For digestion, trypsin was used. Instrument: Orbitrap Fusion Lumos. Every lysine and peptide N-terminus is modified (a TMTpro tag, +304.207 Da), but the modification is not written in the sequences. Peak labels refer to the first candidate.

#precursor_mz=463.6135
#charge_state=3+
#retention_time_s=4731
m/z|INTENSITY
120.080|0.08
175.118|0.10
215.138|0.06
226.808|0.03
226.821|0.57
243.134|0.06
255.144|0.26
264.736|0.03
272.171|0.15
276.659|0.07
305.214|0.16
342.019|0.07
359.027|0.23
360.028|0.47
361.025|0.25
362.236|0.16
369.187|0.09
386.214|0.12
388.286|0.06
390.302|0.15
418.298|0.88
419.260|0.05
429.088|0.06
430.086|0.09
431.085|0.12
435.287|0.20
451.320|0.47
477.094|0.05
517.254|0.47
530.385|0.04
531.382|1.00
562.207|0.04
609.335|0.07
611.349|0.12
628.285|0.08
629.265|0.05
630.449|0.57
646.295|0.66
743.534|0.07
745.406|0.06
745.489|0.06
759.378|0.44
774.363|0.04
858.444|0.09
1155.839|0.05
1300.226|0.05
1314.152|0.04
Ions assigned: [(531.382, "b(2)"), (418.298, "b(1)"), (646.295, "y(5)"), (630.449, "b(3)"), (517.254, "y(4)"), (759.378, "y(6)"), (255.144, "y(2)-17"), (305.214, "tag ion"), (272.171, "y(2)"), (390.302, "a(1)"), (386.214, "y(3)"), (175.118, "y(1)"), (858.444, "y(7)"), (369.187, "y(3)-17"), (628.285, "y(5)-18"), (743.534, "b(4)"), (243.134, "internal IE"), (215.138, "internal IE-28"), (629.265, "y(5)-17")]
Shortlist:
1) LIVIEMNPR | near certain
PTMs: only the fixed ones
Molecular formula: C56[13C]7H110N14[15N]2O16S
Theoretical neutral mass: 1387.8182 Da
Precursor error: +0.3 ppm
Matched intensity: 60%
Bond coverage: 8 of 8
Neutral mass: 1387.819 Da